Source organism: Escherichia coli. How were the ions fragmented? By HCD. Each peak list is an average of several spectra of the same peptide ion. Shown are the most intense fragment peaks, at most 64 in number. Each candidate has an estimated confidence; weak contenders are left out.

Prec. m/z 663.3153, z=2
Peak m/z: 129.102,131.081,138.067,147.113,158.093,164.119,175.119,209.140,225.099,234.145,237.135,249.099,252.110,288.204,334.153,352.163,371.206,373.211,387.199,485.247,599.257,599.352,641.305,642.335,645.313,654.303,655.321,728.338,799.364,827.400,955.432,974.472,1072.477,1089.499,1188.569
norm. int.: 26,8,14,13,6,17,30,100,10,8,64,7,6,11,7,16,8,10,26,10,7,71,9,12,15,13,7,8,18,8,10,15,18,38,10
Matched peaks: y1 147.113 | y2 234.145 | y3 371.206 | y4 485.247 | y6 728.338 | y7 827.400 | y8 974.472 | y9 1089.499 | y10 1188.569 | b2 237.135 | b3 352.163 | b8 955.432 | y1-H2O 129.102 | y9-NH3 1072.477 | b3-H2O 334.153 | a2 209.140 | precursor-H2O^2 654.303 | int HS 225.099 | int NH 252.110
What it could be:
1. HVN(deam)FVQDNHSK: 0.99
Modified residues: deamidation on N3 | Chemical formula: C57H84N18O19 | Monoisotopic mass: 1324.6160 Da | Matched intensity: 59% | Backbone bonds with an ion: 9 of 10 | Order not fixed by the main ion series: Q6-D7